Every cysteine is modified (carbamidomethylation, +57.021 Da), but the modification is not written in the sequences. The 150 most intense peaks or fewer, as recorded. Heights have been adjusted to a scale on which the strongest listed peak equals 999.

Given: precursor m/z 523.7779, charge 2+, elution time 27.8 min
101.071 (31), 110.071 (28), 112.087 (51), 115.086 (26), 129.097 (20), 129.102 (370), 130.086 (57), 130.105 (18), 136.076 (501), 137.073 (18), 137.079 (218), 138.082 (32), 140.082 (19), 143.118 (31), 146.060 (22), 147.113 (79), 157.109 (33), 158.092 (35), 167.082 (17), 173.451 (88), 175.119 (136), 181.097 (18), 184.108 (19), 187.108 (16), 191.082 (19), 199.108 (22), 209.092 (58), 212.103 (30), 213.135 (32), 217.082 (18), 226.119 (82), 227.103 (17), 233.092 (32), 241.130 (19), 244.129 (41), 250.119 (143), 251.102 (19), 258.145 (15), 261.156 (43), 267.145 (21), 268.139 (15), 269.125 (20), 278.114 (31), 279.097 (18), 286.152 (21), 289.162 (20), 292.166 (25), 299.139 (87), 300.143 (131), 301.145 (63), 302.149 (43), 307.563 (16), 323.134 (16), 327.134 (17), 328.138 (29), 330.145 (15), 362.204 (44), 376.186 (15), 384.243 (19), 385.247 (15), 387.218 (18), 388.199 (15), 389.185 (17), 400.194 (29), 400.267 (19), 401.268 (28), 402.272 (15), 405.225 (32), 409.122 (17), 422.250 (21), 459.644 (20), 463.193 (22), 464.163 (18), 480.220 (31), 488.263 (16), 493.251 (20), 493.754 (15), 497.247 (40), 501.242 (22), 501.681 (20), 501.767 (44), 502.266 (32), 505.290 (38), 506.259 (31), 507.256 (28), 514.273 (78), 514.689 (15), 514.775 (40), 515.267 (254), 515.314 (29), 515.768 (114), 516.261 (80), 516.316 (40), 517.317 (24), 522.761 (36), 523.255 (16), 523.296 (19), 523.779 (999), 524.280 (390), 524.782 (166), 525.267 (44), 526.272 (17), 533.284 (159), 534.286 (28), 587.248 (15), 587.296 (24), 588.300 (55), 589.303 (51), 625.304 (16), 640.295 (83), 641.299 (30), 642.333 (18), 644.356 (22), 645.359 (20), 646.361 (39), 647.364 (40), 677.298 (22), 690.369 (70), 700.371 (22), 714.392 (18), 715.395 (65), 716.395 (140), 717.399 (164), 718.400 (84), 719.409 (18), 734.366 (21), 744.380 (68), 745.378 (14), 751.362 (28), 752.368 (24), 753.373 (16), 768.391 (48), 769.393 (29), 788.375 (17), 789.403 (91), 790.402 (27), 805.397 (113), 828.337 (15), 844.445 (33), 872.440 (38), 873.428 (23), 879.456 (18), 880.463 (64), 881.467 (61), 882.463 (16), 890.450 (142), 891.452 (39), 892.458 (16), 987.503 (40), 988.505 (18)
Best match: RTFQPNQR 99%
PTMs: none; Elemental formula: C44H71N17O13; Calculated monoisotopic mass: 1045.5417 Da; Mass error: -0.5 ppm; Matched intensity: 40%; Bond coverage: 6 of 7; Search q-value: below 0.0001; Protein match: Large ribosomal subunit protein bL34 (rpmH, P68997); Protein positions: 3-10; Taxon: Fusobacterium nucleatum; Stretches of unproven order: P5-N6
Assigned peaks: 175.12 is y1, 514.27 is y4, 642.33 is y5, 789.40 is y6, 890.45 is y7, 405.23 is b3, 533.28 is b4, 267.15 is b4^2, 744.38 is b6, 872.44 is b7, 157.11 is y1-18, 158.09 is y1-17, 286.15 is y2-17, 400.19 is y3-17, 497.25 is y4-17, 625.30 is y5-17, 873.43 is y7-17, 241.13 is b2-17, 387.22 is b3-18, 388.20 is b3-17, 516.26 is b4-17, 505.29 is a4, 844.45 is a7, 515.27 is precursor-17^2, 523.78 is precursor^2, 101.07 is immonium Q, 112.09 is immonium R-17, 515.77 is precursor-17^2 M+1, 524.28 is precursor^2 M+1, 524.78 is precursor^2 M+2, 534.29 is b4 M+1, 745.38 is b6 M+1, 790.40 is y6 M+1, 891.45 is y7 M+1, 892.46 is y7 M+2

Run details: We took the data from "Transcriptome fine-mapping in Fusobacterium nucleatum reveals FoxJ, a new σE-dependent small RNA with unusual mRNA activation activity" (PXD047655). The sample was prepared from Fusobacterium nucleatum subsp. nucleatum ATCC 23726. Experimental condition: strain: ATCC 23726; material: cells; genome: NZ_CP028109.1. The proteins had been digested by trypsin. Recorded with HCD fragmentation (instrument: Orbitrap Fusion).